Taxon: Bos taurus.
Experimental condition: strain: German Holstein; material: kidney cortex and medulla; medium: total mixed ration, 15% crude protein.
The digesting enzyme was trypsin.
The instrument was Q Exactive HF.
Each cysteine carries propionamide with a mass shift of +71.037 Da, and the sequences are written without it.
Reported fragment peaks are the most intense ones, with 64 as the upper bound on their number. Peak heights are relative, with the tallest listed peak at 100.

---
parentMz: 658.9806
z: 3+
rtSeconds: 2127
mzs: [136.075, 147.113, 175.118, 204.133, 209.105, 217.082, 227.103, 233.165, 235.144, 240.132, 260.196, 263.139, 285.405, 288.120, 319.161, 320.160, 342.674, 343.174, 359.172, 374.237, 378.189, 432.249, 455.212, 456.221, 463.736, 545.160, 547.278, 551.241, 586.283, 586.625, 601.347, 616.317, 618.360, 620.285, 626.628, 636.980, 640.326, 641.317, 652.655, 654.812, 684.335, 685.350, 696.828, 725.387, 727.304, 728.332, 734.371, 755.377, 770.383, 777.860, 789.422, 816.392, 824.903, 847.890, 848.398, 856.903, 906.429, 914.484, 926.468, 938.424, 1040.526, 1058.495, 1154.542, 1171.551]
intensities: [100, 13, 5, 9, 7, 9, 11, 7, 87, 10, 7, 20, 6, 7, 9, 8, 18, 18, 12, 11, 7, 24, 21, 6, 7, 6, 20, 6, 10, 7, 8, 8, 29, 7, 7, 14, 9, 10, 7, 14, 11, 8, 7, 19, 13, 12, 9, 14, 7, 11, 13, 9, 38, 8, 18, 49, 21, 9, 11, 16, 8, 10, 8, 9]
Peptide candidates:
- VYGTVM(+15.99)HMNHGNPFNLK, probability 0.99
Intensity explained: 57%
Neutral mass: 1973.920 Da
Order not fixed by the main ion series: G11-N12, P13-F14
Ion assignments:
136.075,immonium Y
147.113,y1
235.144,a2
260.196,y2
263.139,b2
320.160,b3
359.172,internal-NPF
374.237,y3
586.283,y10^2+
618.360,y5
654.812,y11^2+
728.332,y12^2+
777.860,y13^2+
789.422,y7
824.903,y15-CH4SO^2+
847.890,y15-H2O^2+
848.398,y15-NH3^2+
856.903,y15^2+
906.429,y16-CH4SO^2+
926.468,y8
938.424,y16^2+
1040.526,y9
1154.542,y10-NH3
1171.551,y10